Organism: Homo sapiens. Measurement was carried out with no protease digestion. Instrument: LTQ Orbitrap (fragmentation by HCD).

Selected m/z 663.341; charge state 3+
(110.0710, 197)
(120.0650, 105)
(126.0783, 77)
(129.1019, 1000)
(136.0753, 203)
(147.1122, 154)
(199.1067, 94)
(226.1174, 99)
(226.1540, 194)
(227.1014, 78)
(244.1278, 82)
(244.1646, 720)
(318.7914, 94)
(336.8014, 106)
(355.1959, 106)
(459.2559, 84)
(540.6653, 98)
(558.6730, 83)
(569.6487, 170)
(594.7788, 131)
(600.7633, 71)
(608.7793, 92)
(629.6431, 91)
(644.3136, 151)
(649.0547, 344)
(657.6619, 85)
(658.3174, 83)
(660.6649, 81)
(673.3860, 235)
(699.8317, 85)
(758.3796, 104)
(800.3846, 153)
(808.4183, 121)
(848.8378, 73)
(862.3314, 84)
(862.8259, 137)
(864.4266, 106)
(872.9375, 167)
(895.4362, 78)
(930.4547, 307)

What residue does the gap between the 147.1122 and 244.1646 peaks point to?
A difference of 97.0524 is observed; it matches proline (P), residue mass 97.0528.

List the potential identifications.
KDEYACRVNHVTLSQPK
Assignment confidence: 99%
Next best: -

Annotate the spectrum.
Imm-H: 110.0710
y1-H2O: 129.1019
Imm-Y: 136.0753
y1: 147.1122
b2-H2O: 226.1174
y2-H2O: 226.1540
b2-NH3: 227.1014
b2: 244.1278
y2: 244.1646
y3-NH3: 355.1959
y4: 459.2559
b10^2: 608.7793
p-NH3^3: 657.6619
b11^2: 658.3174
y6: 673.3860
b12-H2O^2: 699.8317
b14-NH3^2: 800.3846
y14^2: 808.4183
y16^2: 930.4547

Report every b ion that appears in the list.
b2, b10 and b11.

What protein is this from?
Beta-2-microglobulin (B2M, P61769), residues 95 to 111.

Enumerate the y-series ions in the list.
y1, y2, y4, y6, y14 and y16.